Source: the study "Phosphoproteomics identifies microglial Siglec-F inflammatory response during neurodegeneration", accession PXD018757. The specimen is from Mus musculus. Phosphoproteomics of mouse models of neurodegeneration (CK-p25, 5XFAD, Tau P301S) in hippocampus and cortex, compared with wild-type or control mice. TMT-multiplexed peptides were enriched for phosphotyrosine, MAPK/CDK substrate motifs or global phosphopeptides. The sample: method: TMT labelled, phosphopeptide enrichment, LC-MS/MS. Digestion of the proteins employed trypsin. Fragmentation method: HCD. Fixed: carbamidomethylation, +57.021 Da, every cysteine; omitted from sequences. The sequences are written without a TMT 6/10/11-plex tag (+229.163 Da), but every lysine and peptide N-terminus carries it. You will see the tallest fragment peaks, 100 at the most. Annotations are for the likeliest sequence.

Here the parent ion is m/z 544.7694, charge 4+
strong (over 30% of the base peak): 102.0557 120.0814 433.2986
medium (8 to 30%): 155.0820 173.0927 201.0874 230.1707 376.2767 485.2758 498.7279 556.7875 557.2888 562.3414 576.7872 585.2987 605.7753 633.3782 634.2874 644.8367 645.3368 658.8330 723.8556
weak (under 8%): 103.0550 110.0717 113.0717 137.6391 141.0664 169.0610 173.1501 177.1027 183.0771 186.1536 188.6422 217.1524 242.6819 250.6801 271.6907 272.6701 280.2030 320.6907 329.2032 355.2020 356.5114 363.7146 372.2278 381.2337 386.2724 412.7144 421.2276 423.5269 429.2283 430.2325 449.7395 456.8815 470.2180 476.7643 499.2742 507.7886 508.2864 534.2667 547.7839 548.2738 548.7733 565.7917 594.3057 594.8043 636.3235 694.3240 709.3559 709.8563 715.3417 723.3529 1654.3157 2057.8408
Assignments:
m/z 376.2767: y1
m/z 188.6422: y1++
m/z 433.2986: y2
m/z 217.1524: y2++
m/z 562.3414: y3
m/z 633.3782: y4
m/z 386.2724: b1
m/z 271.6907: b2++
m/z 329.2032: b3++
m/z 470.2180: b5++
m/z 498.7279: b6++
m/z 605.7753: b8++
m/z 634.2874: b9++
m/z 272.6701: y3-H2O++
m/z 320.6907: b3-NH3++
m/z 363.7146: b4-H3PO4++
m/z 421.2276: b5-H3PO4++
m/z 449.7395: b6-H3PO4++
m/z 499.2742: b7-H3PO4++
m/z 556.7875: b8-H3PO4++
m/z 585.2987: b9-H3PO4++
m/z 658.8330: b10-H3PO4++
m/z 723.3529: b11-H3PO4++
m/z 173.0927: int(EA-CO)
m/z 183.0771: int(EA-H2O)
m/z 201.0874: int(EA)
m/z 102.0557: immonium E
m/z 120.0814: immonium F
m/z 230.1707: cleaved tag
m/z 557.2888: b8-H3PO4++ iso1
m/z 723.8556: b11-H3PO4++ iso1
Assignment: RRDS(+79.97)DGVDGFEAEGK
Estimated confidence: 0.99
Not ruled out: n/a
Mods: phosphorylation on S4 | Chemical formula: C82[13C]8H145N24[15N]2O34P | Monoisotopic mass: 2175.0363 Da | Cleavages seen: 11 of 14 | From protein: Zinc finger RNA-binding protein (Zfr, O88532) | Protein positions: 1051-1065 | Protein's organism: Mus musculus | Observed mass: 2175.048 Da